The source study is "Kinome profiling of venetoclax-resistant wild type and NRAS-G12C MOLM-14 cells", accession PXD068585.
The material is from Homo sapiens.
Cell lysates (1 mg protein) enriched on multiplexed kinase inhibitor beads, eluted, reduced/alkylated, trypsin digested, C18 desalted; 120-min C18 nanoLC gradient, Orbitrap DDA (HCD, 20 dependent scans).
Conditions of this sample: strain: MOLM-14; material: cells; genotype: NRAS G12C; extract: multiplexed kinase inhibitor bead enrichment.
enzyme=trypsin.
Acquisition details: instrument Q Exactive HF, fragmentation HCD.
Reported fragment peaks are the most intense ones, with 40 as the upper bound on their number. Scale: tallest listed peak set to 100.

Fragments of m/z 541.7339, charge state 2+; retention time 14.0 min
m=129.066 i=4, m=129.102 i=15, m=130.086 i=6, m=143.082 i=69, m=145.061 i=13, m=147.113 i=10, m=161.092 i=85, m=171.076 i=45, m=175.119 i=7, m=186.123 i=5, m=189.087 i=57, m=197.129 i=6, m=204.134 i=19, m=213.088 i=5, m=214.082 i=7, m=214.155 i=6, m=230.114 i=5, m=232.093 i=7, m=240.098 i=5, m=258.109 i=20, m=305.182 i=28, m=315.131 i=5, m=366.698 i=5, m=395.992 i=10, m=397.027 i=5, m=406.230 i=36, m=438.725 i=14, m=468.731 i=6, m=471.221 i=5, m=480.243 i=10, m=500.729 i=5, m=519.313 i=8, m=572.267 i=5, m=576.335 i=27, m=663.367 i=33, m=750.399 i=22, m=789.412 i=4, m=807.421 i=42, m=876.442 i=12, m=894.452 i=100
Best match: QLENEM[+15.9949]M[+15.9949]R, weak
Observed mass: 1081.453 Da
Identified fragments: y_1 (175.119); a_2 (214.155)